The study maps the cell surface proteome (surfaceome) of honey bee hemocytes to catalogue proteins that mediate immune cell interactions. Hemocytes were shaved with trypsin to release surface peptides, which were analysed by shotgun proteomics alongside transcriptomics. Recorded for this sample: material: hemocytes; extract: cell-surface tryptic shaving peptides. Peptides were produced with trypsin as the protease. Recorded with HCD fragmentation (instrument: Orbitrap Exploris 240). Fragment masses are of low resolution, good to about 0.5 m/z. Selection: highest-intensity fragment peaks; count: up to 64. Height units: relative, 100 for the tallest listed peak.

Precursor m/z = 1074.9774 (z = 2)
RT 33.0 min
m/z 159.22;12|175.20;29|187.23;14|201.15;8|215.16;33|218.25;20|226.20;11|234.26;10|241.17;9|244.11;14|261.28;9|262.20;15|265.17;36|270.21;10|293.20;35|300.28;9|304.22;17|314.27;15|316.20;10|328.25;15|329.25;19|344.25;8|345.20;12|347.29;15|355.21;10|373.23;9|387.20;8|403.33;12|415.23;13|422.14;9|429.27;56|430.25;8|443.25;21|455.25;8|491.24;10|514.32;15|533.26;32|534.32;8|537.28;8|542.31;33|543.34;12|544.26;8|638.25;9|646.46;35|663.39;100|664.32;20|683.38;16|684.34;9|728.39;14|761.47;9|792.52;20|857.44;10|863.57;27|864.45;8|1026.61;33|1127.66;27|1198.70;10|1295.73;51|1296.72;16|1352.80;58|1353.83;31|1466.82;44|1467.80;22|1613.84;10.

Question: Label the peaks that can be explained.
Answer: {"175.20": "y1", "304.22": "y2", "403.33": "y3", "663.39": "y5", "792.52": "y6", "863.57": "y7", "1026.61": "y8", "1127.66": "y9", "1198.70": "y10", "1295.73": "y11", "1352.80": "y12", "1466.82": "y13", "1613.84": "y14", "293.20": "b2", "422.14": "b3", "683.38": "b5", "646.46": "y5-NH3", "265.17": "a2", "664.32": "y5 M+1", "684.34": "b5 M+1", "1296.72": "y11 M+1", "1353.83": "y12 M+1", "1467.80": "y13 M+1"}

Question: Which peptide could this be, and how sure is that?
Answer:
  YEENFNGPATYAEPYVER [firm]

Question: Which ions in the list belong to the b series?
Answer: b2, b3 and b5.

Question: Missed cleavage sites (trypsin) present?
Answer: None present.

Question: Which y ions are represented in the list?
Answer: y1, y2, y3, y5, y6, y7, y8, y9, y10, y11, y12, y13 and y14.